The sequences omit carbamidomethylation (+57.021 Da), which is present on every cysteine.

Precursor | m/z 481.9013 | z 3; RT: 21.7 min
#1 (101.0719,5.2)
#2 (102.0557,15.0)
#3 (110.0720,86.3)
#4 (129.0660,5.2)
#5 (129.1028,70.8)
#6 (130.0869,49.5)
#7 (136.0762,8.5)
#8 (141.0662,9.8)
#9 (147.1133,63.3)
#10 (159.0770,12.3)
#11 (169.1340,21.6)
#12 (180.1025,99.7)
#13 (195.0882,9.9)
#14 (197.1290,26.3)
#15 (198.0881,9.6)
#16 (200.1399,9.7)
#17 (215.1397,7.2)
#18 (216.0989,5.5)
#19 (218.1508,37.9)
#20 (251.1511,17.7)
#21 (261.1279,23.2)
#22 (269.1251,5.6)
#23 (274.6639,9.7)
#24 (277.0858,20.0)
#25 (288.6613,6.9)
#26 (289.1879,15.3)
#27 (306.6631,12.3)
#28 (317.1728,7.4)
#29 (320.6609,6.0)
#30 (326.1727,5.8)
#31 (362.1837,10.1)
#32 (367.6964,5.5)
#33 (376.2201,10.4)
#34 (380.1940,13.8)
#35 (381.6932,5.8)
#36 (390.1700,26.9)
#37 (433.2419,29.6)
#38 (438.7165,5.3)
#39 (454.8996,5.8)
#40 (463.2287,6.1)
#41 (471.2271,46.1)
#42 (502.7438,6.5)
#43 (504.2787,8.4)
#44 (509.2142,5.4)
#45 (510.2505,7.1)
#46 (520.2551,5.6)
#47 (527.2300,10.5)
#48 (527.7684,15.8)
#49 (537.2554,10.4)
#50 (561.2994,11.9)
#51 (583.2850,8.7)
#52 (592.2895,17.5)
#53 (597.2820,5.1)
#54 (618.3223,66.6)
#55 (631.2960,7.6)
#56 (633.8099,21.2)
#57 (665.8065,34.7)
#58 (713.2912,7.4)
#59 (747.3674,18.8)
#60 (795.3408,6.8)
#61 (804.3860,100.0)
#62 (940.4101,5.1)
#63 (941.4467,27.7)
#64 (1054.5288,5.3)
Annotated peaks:
- y1, 147.1133
- y2, 218.1508
- y3, 289.1879
- y4, 376.2201
- y5, 433.2419
- y6, 504.2787
- y7, 561.2994
- y8, 618.3223
- y9, 747.3674
- y10, 804.3860
- y11, 941.4467
- y11^2, 471.2271
- y12, 1054.5288
- y12^2, 527.7684
- y13^2, 592.2895
- y14^2, 665.8065
- b2, 261.1279
- b3, 390.1700
- b5^2, 320.6609
- y1-H2O, 129.1028
- y1-NH3, 130.0869
- y2-H2O, 200.1399
- y4-NH3^2, 180.1025
- y13-H2O^2, 583.2850
- y14-CH4SO^2, 633.8099
- b2-CH4SO, 197.1290
- b3-CH4SO, 326.1727
- internal GA-CO, 101.0719
- internal GA, 129.0660
- internal SA-H2O, 141.0662
- internal SA, 159.0770
- internal HG, 195.0882
- internal AGS-H2O, 198.0881
- internal AGS, 216.0989
- internal LH, 251.1511
- internal M[Oxidation]E, 277.0858
- internal ELH-H2O, 362.1837
- internal ELH, 380.1940
- internal M[Oxidation]ELH, 527.2300
- imm(E), 102.0557
- imm(H), 110.0720
Best match: LM[Oxidation]ELHGEGGAGSAAK (firm)
Mods: oxidation on M2; Chemical formula: C59H98N18O22S; Mass error: -0.2 ppm; Explained intensity: 86%; Source protein: Small ribosomal subunit protein eS1 (RPS3A, A0A8C4I3I6); Residues: 228-242; Taxon: Dicentrarchus labrax; Precursor neutral mass: 1442.682 Da

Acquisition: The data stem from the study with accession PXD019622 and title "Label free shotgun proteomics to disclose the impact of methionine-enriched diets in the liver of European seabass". Source organism: Dicentrarchus labrax. Experimental condition: material: liver; time: 85 days of feeding. The protein sample was treated with trypsin for digestion. MS/MS acquired on Q Exactive.